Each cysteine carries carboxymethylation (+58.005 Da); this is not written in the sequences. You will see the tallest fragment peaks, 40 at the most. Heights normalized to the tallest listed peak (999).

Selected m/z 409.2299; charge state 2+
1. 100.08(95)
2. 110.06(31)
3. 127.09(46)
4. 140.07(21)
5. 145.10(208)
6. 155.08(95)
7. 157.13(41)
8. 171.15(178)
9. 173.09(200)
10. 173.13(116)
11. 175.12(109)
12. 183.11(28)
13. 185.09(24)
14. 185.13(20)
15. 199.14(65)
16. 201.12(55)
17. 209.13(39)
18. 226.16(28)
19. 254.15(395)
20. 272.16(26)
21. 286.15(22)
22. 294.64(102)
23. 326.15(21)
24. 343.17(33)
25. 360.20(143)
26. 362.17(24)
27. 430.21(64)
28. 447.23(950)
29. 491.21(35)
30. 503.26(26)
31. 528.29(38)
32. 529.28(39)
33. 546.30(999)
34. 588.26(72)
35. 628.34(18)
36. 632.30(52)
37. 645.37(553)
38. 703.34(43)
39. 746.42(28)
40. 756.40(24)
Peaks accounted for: 145.10 a2, 155.08 b2-H2O, 171.15 VV-CO internal, 173.09 b2, 173.13 TV-CO internal, 175.12 y1, 183.11 TV-H2O internal, 199.14 VV internal, 201.12 TV internal, 254.15 b3-H2O, 272.16 b3, 286.15 y2-NH3, 343.17 y3-NH3, 360.20 y3, 430.21 y4-NH3, 447.23 y4, 528.29 y5-H2O, 529.28 y5-NH3, 546.30 y5, 628.34 y6-NH3, 645.37 y6, 746.42 y7
Hits:
1. ATVVSGQR | 99%
Modifications: none
Chemical formula: C33H60N12O12
Calculated monoisotopic mass: 816.4454 Da
Precursor error: -0.1 ppm
Matched intensity: 85%
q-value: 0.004

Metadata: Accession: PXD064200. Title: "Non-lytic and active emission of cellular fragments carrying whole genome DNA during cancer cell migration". The material is from Mus musculus. EV proteins from 200 ml conditioned medium; 20 µg in-gel stacking, DTT reduction, alkylation, trypsin; C18 nanoLC 3 h gradient; Orbitrap Fusion DDA, MS1 120k, HCD 15k, top speed. Proteolytic enzyme: trypsin. Measurements were performed with Orbitrap Fusion as the instrument.